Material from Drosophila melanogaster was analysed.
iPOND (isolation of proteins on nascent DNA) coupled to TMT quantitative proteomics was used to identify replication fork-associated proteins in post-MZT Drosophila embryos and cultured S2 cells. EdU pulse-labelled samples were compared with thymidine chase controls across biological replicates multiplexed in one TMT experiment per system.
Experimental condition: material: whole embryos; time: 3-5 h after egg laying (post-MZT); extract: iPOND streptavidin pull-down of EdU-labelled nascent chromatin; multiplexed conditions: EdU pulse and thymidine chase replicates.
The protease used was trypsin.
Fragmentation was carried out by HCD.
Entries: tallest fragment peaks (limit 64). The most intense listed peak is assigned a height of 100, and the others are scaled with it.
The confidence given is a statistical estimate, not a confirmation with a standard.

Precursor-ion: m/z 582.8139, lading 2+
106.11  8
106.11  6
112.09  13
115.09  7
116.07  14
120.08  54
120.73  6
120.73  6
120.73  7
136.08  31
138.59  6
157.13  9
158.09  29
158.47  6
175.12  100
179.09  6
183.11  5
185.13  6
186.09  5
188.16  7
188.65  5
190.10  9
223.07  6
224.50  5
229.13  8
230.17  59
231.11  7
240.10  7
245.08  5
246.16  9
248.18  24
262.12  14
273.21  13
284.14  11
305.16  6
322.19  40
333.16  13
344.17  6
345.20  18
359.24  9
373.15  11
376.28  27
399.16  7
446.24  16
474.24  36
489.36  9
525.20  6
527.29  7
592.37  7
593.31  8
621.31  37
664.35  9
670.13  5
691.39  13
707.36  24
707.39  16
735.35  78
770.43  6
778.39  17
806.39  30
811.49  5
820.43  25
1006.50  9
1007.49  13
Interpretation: (+229.16)-DEFNAIAR (confidence 99%)
Modified residues: a TMT 6/10/11-plex tag on the N-terminus; Elemental formula: C48[13C]4H82N13[15N]O16; Calculated monoisotopic mass: 1163.6138 Da; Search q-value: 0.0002; Protein: Ubiquitin-conjugating enzyme E2 G2 (Ubc7, Q9VXE8); Neutral mass: 1163.613 Da; Stretches of unproven order: none
Ions assigned: y1 at 175.12, y2 at 246.16, y3 at 359.24, y6 at 691.39, y7 at 820.43, b1 at 345.20, b2 at 474.24, b3 at 621.31, b4 at 735.35, b5 at 806.39, y1-NH3 at 158.09, y2-NH3 at 229.13, y5-NH3 at 527.29, a2 at 446.24, a3 at 593.31, a4 at 707.36, a5 at 778.39, int. AI-CO at 157.13, int. AI at 185.13, int. NA at 186.09, int. FN at 262.12, int. FNA at 333.16, immonium R-NH3 at 112.09, immonium F at 120.08, whole tag at 230.17